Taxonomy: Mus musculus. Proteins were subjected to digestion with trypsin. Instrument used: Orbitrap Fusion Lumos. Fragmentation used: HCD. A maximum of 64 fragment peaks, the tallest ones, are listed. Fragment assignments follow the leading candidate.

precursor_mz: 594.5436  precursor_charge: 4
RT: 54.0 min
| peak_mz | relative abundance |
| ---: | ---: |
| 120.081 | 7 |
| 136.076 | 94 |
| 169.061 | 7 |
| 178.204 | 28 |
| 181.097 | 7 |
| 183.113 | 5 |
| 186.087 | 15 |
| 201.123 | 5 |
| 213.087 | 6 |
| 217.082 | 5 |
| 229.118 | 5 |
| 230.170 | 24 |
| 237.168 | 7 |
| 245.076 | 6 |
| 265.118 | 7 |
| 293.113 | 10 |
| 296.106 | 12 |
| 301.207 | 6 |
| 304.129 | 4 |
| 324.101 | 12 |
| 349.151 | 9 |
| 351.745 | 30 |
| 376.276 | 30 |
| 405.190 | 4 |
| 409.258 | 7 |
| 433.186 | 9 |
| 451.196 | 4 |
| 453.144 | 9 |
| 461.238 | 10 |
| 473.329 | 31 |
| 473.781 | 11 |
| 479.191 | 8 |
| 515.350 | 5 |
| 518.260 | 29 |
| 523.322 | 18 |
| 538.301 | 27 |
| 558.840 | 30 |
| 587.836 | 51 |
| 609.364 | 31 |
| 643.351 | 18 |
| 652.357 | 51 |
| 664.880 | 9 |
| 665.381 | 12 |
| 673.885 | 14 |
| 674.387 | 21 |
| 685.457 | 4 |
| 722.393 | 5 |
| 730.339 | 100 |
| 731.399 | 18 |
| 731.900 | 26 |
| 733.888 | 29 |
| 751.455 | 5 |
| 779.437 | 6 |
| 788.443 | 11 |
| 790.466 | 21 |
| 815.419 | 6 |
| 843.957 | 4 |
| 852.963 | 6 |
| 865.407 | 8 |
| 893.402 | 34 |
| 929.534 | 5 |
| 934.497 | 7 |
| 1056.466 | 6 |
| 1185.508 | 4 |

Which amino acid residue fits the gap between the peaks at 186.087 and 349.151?
The residue matching the gap of 163.064 is tyrosine (Y), residue mass 163.063.

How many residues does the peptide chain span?
18 residues.

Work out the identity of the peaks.
y(1) +K[TMT6plex] (376.28), y(2) +P (473.33), y(2)++ (237.17), y(5) +PGY (790.47), y(7)++ +VR (523.32), y(8)++ +A (558.84), y(9)++ +T (609.36), y(10)++ +E (673.89), y(11)++ +D (731.40), b(2) +GQ (186.09), b(3) +Y (349.15), y(6)-NH3 (929.53), y(10)-H2O++ (664.88), y(11)-H2O++ (722.39), b(2)-NH3 (169.06), int(C[Carbamidomethyl]YE) (453.14), Imm-Y (136.08), intact tag (230.17), y(10)-H2O++ isotope (665.38), y(10)++ isotope (674.39), y(11)++ isotope (731.90)

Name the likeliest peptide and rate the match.
GQYC[Carbamidomethyl]YELDETAVRPGYPK[TMT6plex]
ID confidence: 0.99

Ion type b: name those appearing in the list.
b2 and b3.

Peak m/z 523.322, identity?
The peak at m/z 523.322 is y(7)++: the last 7 residues (VRPGYPK), charge 2+.

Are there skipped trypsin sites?
None present.

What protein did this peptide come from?
Vitronectin (Vtn, P29788), residues 176 to 193.